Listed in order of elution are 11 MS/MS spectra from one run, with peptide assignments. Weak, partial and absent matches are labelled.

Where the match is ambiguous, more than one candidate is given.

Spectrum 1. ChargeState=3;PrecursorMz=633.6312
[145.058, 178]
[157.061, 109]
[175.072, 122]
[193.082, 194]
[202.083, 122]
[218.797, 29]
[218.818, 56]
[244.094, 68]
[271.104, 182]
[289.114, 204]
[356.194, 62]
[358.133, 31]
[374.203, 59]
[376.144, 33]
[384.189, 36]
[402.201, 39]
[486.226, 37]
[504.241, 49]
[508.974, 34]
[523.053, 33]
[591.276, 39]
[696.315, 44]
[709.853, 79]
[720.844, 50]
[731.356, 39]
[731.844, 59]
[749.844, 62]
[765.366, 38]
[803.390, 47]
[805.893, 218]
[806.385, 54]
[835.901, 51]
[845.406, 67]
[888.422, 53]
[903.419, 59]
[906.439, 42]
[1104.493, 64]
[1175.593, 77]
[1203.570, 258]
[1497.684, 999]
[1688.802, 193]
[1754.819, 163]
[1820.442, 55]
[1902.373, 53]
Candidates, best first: {"SGGSIGGRGSSSGGVKSSGGSSS": 0.99}
Modified residues: none | Bond coverage: 11 of 22 | Neutral mass: 1897.872 Da
Fragment ions: 145.06 b2, 175.07 y2-H2O, 193.08 y2, 202.08 b3, 271.10 b4-H2O, 289.11 b4, 374.20 a5, 376.14 y5-H2O, 384.19 b5-H2O, 402.20 b5, 696.32 y8, 709.85 b17²⁺, 720.84 y17²⁺, 805.89 y19²⁺, 845.41 b21-NH3²⁺, 888.42 b22-H2O²⁺, 903.42 b11, 906.44 y22²⁺, 1104.49 b14, 1203.57 b15, 1497.68 y18, 1688.80 b21-H2O, 1754.82 y21

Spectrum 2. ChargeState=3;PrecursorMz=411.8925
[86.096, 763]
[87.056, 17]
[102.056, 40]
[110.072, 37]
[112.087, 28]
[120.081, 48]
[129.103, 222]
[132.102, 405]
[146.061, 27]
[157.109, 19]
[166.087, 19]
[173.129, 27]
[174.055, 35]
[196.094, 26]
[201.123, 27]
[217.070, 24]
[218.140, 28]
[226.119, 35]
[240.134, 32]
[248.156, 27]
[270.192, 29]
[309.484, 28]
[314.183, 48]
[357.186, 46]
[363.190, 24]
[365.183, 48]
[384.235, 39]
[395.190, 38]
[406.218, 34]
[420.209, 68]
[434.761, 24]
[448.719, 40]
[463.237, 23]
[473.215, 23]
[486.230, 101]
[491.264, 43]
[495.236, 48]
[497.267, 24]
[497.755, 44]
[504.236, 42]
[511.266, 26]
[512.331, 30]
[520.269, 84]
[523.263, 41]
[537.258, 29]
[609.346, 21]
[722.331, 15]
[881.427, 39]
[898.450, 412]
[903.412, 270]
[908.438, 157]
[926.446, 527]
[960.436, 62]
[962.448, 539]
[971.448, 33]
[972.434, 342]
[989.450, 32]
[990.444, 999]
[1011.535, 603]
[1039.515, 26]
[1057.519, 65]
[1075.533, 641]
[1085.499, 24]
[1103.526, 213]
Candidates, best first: not identified
Neutral mass: 1232.656 Da

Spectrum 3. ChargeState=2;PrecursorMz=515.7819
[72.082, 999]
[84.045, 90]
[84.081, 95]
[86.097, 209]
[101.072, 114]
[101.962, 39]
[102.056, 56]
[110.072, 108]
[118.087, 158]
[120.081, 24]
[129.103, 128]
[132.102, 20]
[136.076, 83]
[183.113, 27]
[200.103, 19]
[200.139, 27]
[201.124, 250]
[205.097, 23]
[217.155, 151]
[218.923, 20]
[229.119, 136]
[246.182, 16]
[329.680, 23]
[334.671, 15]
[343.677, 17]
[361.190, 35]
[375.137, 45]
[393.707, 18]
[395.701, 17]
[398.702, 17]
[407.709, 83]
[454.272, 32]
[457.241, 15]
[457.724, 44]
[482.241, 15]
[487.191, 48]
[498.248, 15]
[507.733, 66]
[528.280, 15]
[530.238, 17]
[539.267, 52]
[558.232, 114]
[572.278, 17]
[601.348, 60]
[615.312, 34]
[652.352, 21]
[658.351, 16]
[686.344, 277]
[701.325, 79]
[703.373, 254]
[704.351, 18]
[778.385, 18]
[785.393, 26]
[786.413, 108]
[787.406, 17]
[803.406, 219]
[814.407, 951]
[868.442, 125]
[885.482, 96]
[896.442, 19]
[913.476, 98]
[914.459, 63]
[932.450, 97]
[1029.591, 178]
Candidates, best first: {"LERESAQVV": 0.85}
Modified residues: none | Bond coverage: 5 of 8 | Neutral mass: 1029.549 Da
Fragment ions: 72.08 imm V, 84.05 imm E-H2O, 86.10 imm L/I, 101.07 imm Q, 102.06 imm E, 118.09 y1, 200.10 internal-AQ, 217.16 y2, 334.67 b6-H2O²⁺, 343.68 b6²⁺, 398.70 b7-H2O²⁺, 407.71 b7²⁺, 457.24 b8²⁺, 528.28 b4, 615.31 b5, 658.35 a6, 686.34 b6, 786.41 a7, 814.41 b7, 885.48 a8, 896.44 b8-NH3, 913.48 b8

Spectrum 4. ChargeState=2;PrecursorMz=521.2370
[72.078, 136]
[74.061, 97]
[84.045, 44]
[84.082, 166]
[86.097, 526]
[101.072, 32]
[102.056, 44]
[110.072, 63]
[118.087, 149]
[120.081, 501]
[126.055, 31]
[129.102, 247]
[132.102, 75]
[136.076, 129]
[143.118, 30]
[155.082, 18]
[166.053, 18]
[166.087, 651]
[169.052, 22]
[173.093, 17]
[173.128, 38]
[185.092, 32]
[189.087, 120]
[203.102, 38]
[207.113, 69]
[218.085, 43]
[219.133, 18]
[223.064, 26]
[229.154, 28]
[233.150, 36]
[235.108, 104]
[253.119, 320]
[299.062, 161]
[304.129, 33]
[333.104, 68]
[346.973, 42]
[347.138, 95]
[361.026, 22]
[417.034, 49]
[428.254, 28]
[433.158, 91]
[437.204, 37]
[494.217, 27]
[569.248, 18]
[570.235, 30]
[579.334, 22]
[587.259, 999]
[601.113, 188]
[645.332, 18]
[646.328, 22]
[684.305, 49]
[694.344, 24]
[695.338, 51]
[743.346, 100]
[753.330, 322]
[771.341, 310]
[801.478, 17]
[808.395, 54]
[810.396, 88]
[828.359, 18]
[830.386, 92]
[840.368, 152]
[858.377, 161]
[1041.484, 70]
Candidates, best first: not identified
Neutral mass: 1040.459 Da

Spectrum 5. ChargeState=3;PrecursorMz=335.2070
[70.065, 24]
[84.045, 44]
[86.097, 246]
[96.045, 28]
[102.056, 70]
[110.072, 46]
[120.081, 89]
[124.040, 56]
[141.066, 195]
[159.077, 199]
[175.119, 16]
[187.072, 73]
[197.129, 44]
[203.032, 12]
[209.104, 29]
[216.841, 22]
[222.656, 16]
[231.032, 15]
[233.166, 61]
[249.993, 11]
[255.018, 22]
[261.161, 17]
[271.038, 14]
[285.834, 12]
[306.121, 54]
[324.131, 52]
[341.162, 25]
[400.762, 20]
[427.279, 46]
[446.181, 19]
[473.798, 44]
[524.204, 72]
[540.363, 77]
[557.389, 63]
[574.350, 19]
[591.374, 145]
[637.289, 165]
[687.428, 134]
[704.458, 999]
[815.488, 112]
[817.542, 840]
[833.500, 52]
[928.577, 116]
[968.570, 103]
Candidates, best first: no peptide assigned
Neutral mass: 1002.599 Da

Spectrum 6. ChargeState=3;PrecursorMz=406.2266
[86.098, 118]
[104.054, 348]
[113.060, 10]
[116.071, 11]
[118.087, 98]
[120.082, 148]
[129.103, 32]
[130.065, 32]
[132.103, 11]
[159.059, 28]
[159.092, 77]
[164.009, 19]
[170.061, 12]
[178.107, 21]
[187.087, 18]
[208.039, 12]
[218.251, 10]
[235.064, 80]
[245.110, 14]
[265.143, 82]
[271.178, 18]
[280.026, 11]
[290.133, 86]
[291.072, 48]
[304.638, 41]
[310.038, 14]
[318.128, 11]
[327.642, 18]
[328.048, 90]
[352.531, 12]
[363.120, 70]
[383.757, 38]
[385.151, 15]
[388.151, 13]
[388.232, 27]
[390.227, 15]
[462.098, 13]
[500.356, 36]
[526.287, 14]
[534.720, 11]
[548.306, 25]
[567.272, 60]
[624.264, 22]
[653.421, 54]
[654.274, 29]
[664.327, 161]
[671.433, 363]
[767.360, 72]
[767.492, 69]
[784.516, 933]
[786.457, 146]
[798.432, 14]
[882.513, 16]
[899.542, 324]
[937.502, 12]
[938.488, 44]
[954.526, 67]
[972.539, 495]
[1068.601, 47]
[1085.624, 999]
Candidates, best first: {"MWDQRLVRL": 0.95}
Modified residues: none | Bond coverage: 5 of 8 | Neutral mass: 1215.658 Da
Fragment ions: 86.10 imm L/I, 104.05 imm M, 132.10 y1, 159.09 imm W, 271.18 y2-NH3, 290.13 a2, 318.13 b2, 500.36 y4, 767.49 y6-NH3, 784.52 y6, 882.51 y7-NH3, 899.54 y7, 1068.60 y8-NH3, 1085.62 y8

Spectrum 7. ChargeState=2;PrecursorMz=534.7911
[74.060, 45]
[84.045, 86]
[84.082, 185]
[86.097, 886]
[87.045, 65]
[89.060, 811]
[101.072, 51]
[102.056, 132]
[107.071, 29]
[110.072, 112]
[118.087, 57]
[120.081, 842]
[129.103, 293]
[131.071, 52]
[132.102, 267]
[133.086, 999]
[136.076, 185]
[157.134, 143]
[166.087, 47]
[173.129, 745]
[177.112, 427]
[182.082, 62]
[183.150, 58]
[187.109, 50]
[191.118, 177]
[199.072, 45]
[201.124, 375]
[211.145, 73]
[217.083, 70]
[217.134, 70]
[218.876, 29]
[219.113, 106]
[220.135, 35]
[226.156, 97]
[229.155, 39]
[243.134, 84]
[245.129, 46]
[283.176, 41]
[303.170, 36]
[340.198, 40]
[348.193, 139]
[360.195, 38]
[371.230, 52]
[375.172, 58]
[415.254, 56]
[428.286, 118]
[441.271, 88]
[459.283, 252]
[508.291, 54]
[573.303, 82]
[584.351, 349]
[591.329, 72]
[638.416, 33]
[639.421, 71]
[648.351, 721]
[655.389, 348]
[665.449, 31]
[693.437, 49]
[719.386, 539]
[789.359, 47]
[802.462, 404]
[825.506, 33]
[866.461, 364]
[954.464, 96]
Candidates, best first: unidentified
Neutral mass: 1067.568 Da

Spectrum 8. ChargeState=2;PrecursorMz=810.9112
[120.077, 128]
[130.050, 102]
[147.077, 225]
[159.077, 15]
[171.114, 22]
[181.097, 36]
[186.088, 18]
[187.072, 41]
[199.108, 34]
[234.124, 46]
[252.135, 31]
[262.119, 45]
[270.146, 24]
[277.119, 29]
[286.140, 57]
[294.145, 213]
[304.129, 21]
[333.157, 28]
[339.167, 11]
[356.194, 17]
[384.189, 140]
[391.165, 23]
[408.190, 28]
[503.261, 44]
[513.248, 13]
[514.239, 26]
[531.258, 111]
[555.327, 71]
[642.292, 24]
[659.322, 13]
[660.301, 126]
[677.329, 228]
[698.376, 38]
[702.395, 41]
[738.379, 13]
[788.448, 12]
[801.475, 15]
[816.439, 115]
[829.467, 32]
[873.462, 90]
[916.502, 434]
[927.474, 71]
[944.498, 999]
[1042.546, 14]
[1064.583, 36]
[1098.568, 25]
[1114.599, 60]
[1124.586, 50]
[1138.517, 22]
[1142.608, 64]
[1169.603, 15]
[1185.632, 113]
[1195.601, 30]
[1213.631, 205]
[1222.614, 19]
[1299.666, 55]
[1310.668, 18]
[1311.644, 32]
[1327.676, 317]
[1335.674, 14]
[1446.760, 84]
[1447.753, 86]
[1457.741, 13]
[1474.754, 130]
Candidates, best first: {"DAVLRFNGAPTANFQ": 0.99}
Modified residues: none | Bond coverage: 12 of 14 | Neutral mass: 1619.808 Da
Fragment ions: 130.05 y1-NH3, 147.08 y1, 159.08 a2, 171.11 internal-AV, 181.10 internal-PT-H2O, 186.09 internal-AN, 187.07 b2, 199.11 internal-PT, 234.12 internal-FN-CO, 252.14 internal-APT-H2O, 262.12 internal-FN, 270.15 internal-APT, 277.12 y2-NH3, 286.14 b3, 294.15 y2, 333.16 internal-ANF, 384.19 internal-PTAN, 391.17 y3-NH3, 408.19 y3, 531.26 internal-PTANF, 555.33 b5, 659.32 y6-H2O, 660.30 y6-NH3, 677.33 y6, 702.40 b6, 788.45 a7, 816.44 b7, 873.46 b8, 916.50 a9, 927.47 b9-NH3, 944.50 b9, 1114.60 a11, 1124.59 b11-H2O, 1142.61 b11, 1213.63 b12, 1222.61 y11, 1327.68 b13, 1335.67 y12, 1446.76 a14, 1447.75 a14 iso1, 1474.75 b14

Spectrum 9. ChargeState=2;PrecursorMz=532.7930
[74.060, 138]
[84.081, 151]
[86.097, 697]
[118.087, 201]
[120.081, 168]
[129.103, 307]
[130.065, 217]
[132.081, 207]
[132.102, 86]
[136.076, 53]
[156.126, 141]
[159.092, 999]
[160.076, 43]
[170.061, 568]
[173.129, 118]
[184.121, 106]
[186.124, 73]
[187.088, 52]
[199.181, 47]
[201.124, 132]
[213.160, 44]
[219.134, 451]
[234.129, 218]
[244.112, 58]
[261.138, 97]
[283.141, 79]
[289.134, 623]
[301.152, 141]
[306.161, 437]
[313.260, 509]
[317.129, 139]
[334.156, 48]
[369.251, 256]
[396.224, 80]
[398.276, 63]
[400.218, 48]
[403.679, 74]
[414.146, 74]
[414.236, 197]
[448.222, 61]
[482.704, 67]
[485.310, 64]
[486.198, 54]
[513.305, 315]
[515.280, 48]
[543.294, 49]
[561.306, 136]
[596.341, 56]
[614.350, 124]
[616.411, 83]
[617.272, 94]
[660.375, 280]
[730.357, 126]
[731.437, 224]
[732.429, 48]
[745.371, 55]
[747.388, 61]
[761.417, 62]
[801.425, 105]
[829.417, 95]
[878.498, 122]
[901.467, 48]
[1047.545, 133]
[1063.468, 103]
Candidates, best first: {"WFDGKLVTV": 0.98}
Modified residues: none | Bond coverage: 6 of 8 | Neutral mass: 1063.571 Da
Fragment ions: 74.06 imm T, 84.08 imm K-NH3, 86.10 imm L/I, 118.09 y1, 120.08 imm F, 159.09 imm W, 201.12 y2-H2O, 219.13 y2, 301.15 internal-DGK, 306.16 a2, 334.16 b2, 398.28 internal-GKLV, 414.24 internal-DGKL, 448.22 internal-FDGK, 616.41 y6, 617.27 b5-NH3, 730.36 b6-NH3, 731.44 y7, 747.39 b6, 829.42 b7-NH3, 878.50 y8

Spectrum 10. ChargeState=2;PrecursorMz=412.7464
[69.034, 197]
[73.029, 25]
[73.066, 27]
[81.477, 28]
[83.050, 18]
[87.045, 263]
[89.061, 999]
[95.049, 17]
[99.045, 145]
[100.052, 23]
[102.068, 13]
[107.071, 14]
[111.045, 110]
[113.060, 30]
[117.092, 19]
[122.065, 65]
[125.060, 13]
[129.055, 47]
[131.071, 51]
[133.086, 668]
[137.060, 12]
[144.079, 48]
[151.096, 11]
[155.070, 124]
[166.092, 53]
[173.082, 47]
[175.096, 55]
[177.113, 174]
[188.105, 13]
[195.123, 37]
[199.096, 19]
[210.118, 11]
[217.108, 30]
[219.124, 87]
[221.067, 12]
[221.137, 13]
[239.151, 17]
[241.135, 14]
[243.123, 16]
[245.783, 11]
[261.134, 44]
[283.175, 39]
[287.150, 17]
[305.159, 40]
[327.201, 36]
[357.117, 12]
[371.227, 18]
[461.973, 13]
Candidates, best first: no confident match
Neutral mass: 823.478 Da

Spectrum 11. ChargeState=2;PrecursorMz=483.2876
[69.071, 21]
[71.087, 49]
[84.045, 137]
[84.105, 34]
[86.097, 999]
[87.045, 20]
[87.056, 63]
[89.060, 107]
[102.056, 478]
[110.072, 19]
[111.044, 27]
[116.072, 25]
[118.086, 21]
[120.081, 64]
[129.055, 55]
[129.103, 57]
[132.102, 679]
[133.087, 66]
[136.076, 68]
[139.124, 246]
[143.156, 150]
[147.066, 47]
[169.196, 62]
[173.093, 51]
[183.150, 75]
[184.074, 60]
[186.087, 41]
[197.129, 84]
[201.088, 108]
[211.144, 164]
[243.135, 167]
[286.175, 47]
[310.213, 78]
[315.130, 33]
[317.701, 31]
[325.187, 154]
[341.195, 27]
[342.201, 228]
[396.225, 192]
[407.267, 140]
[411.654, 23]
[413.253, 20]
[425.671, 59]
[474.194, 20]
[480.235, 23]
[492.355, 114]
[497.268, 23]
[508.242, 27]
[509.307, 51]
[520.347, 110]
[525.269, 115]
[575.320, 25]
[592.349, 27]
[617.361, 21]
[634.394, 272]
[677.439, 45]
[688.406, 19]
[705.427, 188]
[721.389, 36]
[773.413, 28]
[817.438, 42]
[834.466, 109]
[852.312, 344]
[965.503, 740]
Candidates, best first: {"IPVPINAEL": 0.95}
Modified residues: none | Bond coverage: 7 of 8 | Neutral mass: 964.561 Da
Fragment ions: 84.05 imm E-H2O, 86.10 imm L/I, 87.06 imm N, 102.06 imm E, 132.10 y1, 173.09 internal-AE-CO, 183.15 a2, 186.09 internal-NA, 197.13 internal-PV, 201.09 internal-AE, 211.14 b2, 243.14 y2-H2O, 310.21 b3, 315.13 internal-NAE, 325.19 internal-PIN, 396.23 internal-PINA, 407.27 b4, 492.36 a5, 520.35 b5, 525.27 internal-PINAE, 592.35 internal-PVPINA, 617.36 b6-NH3, 634.39 b6, 677.44 a7, 688.41 b7-NH3, 705.43 b7, 817.44 b8-NH3, 834.47 b8

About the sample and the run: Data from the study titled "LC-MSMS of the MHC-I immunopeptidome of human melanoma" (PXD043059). The specimen is from Homo sapiens. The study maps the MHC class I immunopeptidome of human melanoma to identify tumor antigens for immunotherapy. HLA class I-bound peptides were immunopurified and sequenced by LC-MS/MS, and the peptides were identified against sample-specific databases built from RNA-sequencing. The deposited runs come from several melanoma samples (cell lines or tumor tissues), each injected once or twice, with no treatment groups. Recorded for this sample: extract: MHC class I immunoprecipitated peptides. No protease was added before measurement. What were the spectra measured on? orbitrap.